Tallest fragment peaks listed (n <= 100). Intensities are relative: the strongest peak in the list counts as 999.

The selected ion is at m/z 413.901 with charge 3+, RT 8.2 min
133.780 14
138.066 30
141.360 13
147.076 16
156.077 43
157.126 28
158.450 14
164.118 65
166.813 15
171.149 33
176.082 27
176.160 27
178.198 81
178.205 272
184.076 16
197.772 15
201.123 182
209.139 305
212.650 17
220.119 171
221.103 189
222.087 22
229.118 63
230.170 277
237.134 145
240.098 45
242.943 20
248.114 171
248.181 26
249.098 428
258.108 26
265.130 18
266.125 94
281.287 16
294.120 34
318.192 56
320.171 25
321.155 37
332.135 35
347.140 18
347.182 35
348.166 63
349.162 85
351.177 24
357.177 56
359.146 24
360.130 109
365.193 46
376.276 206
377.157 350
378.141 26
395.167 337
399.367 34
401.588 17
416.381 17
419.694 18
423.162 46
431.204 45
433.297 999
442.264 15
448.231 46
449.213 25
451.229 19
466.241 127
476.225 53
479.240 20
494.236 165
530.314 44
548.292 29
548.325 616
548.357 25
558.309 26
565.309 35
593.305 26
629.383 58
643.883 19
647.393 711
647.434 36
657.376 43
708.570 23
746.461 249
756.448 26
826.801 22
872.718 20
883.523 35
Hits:
* VEQHVVDGK[+229.1629] - 99%
Chemical formula: C51[13C]4H91N14[15N]O17
Monoisotopic mass: 1238.6822 Da
Bond coverage: 7 of 8
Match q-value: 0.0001
Protein match: RNA-splicing ligase RtcB homolog (Rtcb, Q99LF4)
Residues: 358-366
Stretches of unproven order: V1-E2
Annotation:
  433.297 y_2
  647.393 y_4
  548.325 y_3
  377.157 internal EQH-H2O
  395.167 internal EQH
  209.139 internal HV-CO
  230.170 whole tag
  746.461 y_5
  376.276 y_1
  201.123 a_2
  494.236 b_4
  237.134 internal HV
  466.241 a_4
  266.125 internal QH
  229.118 b_2
  629.383 y_4-H2O
  357.177 b_3
  476.225 b_4-H2O
  365.193 internal QHV
  240.098 internal EQ-H2O
  530.314 y_3-H2O
  565.309 a_5
  883.523 y_6
  593.305 b_5
  258.108 internal EQ
  451.229 internal HVVD
  442.264 y_6(2+)

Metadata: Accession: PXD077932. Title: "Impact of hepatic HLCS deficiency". The biological material was derived from Mus musculus. Sample details: run type: fraction series; material: liver; genotype: Hlcs floxed; time: 24 h fasted; tmt mix: eGFP-injected control and iCre-injected Hlcs liver knockout; fraction: 1. Protease for the digest: trypsin. The mass spectrometer used was Orbitrap Fusion Lumos, with HCD as the fragmentation method.